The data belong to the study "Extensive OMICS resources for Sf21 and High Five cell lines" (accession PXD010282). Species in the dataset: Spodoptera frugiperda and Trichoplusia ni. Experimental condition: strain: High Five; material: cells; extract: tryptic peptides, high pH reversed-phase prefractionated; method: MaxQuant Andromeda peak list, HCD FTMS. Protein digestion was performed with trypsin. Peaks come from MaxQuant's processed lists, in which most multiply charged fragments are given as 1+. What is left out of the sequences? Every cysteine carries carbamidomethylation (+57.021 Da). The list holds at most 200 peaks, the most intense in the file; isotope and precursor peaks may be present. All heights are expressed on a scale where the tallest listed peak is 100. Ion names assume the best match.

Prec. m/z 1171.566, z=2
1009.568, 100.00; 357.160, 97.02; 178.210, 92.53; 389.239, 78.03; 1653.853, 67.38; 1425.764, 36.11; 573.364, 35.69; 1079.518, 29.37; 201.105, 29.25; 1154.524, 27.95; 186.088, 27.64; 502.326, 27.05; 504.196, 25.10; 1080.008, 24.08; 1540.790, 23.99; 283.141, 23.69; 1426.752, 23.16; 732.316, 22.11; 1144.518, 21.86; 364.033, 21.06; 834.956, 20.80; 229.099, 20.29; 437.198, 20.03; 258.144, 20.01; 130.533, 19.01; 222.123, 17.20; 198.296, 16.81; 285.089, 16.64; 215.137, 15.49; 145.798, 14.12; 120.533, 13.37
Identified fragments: 389.239 -> y3 +IEK, 502.326 -> y4 +I, 573.364 -> y5 +A, 1009.568 -> y9, 1425.764 -> y13, 1540.790 -> y14 +D, 1653.853 -> y15 +L, 186.088 -> b2 +GQ, 283.141 -> b3 +P, 258.144 -> y2-H2O, 201.105 -> internal PM-CO, 229.099 -> internal PM, 357.160 -> internal QPM, 504.196 -> internal PMQM(+15.99)
Candidate: GQPMQM(+15.99)LDSDTISSYVAIIEK
Estimated confidence: toss-up, 60%
Could also be: GQPM(+15.99)QMLDSDTISSYVAIIEK (long shot, 25%)
Protein: Proteasome subunit alpha type (LOC113493235, A0A7E5VF40) | Residues: 216-236